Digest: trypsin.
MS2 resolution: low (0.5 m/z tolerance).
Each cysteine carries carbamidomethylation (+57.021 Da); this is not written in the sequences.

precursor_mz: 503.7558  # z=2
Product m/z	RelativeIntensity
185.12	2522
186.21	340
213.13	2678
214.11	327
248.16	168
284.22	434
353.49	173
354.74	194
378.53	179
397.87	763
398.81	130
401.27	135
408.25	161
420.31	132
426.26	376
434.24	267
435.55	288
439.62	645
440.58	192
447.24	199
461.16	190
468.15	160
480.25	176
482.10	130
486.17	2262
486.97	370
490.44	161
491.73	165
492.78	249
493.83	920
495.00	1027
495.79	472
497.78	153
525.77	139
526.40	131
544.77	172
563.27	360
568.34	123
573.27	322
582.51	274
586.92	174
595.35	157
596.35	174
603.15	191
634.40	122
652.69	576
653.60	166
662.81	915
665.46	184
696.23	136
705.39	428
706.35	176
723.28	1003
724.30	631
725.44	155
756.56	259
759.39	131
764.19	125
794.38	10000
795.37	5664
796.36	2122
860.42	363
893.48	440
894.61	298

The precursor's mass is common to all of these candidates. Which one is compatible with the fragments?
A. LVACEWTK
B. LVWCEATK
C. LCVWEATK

Answer: A, LVACEWTK.

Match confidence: firm, 99%
Ion assignments:
- a2, 185.12
- b2, 213.13
- b3, 284.22
- y6^2, 397.87
- b4-H2O, 426.26
- y3, 434.24
- precursor-H2O^2, 495.00
- y4, 563.27
- b5, 573.27
- y5-H2O, 705.39
- y5-H2O iso1, 706.35
- y5, 723.28
- y6, 794.38
- y6 iso1, 795.37
- b7, 860.42
- y7, 893.48
- y7 iso1, 894.61